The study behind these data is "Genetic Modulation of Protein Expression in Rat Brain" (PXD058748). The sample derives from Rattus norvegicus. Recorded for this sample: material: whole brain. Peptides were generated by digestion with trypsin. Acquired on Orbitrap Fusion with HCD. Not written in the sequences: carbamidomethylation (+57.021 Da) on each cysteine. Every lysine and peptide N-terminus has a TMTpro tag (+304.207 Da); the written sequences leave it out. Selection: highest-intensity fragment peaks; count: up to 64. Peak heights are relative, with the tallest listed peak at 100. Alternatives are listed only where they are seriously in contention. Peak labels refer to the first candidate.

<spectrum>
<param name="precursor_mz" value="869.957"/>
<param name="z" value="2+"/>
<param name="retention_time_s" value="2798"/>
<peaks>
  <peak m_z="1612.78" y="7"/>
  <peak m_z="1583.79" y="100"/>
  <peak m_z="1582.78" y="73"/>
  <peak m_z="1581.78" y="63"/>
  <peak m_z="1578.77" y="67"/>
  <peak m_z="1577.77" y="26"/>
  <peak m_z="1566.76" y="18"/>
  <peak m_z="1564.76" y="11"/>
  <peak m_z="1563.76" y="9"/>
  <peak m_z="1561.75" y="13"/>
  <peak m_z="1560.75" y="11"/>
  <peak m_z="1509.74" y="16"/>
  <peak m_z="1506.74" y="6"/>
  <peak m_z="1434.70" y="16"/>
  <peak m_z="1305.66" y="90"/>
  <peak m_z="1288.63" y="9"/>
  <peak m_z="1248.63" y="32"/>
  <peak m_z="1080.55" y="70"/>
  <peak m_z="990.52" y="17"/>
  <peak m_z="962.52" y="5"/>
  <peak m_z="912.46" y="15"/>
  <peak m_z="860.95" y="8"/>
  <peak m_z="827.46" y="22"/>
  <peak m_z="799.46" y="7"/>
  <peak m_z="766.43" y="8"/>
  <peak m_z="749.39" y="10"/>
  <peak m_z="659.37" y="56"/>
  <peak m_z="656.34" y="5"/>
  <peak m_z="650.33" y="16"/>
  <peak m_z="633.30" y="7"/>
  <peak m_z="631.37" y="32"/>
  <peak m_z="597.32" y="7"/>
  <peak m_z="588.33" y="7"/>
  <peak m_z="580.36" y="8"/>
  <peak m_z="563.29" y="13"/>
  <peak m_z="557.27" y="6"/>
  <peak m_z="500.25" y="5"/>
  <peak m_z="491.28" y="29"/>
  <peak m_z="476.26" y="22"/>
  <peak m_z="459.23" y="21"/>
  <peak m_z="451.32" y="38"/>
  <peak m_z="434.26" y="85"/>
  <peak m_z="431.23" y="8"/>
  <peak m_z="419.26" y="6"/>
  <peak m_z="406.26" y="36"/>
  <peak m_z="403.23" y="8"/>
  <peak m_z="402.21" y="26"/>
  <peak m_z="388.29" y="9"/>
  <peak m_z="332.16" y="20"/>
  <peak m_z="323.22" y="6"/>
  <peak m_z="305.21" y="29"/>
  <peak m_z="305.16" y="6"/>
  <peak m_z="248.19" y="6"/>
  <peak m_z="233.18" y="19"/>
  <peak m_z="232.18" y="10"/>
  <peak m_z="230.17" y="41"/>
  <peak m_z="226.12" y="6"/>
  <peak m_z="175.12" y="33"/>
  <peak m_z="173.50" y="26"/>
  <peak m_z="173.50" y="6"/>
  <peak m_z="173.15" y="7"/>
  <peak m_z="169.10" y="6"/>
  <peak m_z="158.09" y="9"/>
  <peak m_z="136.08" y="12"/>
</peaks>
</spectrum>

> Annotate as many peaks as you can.
- immonium Y, 136.08
- y1-NH3, 158.09
- int PA, 169.10
- y1, 175.12
- int GPA, 226.12
- y2-NH3, 305.16
- tag ion, 305.21
- int PAY, 332.16
- y3-NH3, 402.21
- a1, 406.26
- int PAYV, 431.23
- b1, 434.26
- y4-NH3, 459.23
- y4, 476.26
- b2, 491.28
- int PAPAY, 500.25
- y5, 563.29
- b3, 588.33
- a4, 631.37
- y6-NH3, 633.30
- y6, 650.33
- b4, 659.37
- y7, 749.39
- a6, 799.46
- b6, 827.46
- precursor-H2O++, 860.95
- y8, 912.46
- a7, 962.52
- b7, 990.52
- y10, 1080.55
- y12, 1248.63
- y13-NH3, 1288.63
- y13, 1305.66

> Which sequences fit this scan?
EGPAPAYVSSGPFR, secure

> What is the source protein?
Atypical kinase COQ8A, mitochondrial (Coq8a, Q5BJQ0), residues 114 to 127.